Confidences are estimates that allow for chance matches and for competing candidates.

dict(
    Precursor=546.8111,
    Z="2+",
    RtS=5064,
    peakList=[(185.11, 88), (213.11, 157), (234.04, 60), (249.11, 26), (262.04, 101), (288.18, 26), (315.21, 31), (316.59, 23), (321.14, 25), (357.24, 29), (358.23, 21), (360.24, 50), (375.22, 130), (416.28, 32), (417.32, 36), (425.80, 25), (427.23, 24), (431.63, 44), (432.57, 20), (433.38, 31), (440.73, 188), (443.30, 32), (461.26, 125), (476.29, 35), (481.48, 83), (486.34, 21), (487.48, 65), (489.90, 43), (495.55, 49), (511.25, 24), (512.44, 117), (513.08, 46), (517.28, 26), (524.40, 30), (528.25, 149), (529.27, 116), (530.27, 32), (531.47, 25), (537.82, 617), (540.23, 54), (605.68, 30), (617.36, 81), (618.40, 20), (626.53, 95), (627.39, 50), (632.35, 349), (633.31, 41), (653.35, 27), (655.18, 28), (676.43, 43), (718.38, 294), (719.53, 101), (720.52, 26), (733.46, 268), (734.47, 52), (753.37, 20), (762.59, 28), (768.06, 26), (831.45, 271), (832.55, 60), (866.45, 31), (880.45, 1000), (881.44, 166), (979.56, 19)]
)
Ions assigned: 321.14 y2 +C[Propionamide]K, 632.35 y5 +PTI, 733.46 y6 +T, 880.45 y7 +F, 440.73 y7++, 979.56 y8 +V, 213.11 b2 +IV, 360.24 b3 +F, 461.26 b4 +T, 416.28 y3-H2O, 517.28 y4-H2O, 481.48 y8-H2O++, 443.30 b4-H2O, 540.23 b5-H2O, 185.11 a2, 537.82 prec-H2O++, 633.31 y5 isotope, 734.47 y6 isotope, 881.44 y7 isotope
First choice: IVFTPTIC[Propionamide]K (medium, 75%)
Observed mass: 1091.608 Da

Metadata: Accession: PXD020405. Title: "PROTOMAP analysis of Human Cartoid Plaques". Taxonomy: Homo sapiens. Conditions of this sample: material: carotid atherosclerotic plaque tissue; clinical group: carotid atherosclerosis; method: SDS-PAGE in-gel tryptic digest, label-free LC-MS/MS; fraction: gel band 2. The digest was prepared with trypsin. Precursor fragmentation: CID. Fragment m/z values are accurate only to about 0.5.